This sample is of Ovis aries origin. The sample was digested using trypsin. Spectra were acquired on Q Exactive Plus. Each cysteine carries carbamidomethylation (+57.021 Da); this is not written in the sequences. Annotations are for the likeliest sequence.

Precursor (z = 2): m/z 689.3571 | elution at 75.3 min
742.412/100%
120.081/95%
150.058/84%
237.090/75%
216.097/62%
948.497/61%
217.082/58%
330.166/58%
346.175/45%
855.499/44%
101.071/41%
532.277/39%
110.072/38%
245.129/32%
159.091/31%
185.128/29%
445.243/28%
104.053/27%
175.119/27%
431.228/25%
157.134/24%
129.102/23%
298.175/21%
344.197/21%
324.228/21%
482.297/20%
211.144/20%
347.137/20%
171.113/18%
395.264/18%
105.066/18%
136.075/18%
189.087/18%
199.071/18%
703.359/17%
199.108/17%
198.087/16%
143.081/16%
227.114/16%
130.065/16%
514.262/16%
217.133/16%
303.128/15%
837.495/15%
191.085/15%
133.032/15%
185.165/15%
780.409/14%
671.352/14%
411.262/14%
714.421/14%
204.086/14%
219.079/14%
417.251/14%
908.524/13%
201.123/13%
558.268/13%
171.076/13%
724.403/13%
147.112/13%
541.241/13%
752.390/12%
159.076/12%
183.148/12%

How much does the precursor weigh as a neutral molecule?
1376.700 Da [(m/z − 1.00728) × 2].

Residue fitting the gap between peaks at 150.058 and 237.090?
The gap amounts to 87.032; the matching residue is serine (S) at residue mass 87.032.

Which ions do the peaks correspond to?
y1 +M = 150.058, y2 +S = 237.090, b2 +TP = 199.108, b3 +F = 346.175, b4 +V = 445.243, b5 +S = 532.277, b7 +PL = 742.412, b8 +L = 855.499, y2-H2O = 219.079, y3-H2O = 347.137, b5-H2O = 514.262, b7-H2O = 724.403, b8-H2O = 837.495, b9-H2O = 908.524, a2 = 171.113, a4 = 417.251, a7 = 714.421, internal SPL = 298.175, internal SQS = 303.128, internal PLL = 324.228, internal PFV = 344.197, internal PLLA = 395.264, internal SPLL = 411.262, internal PFVS = 431.228, internal PLLAS = 482.297, immonium Q = 101.071, immonium M = 104.053, immonium F = 120.081

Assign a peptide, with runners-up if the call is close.
TPFVSPLLASQSM
How sure: 99%
Runners-up: n/a

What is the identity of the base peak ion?
What appears at m/z 742.412 is b7, namely the first 7 residues (TPFVSPL), charge 1+.

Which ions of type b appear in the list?
b2, b3, b4, b5, b7 and b8.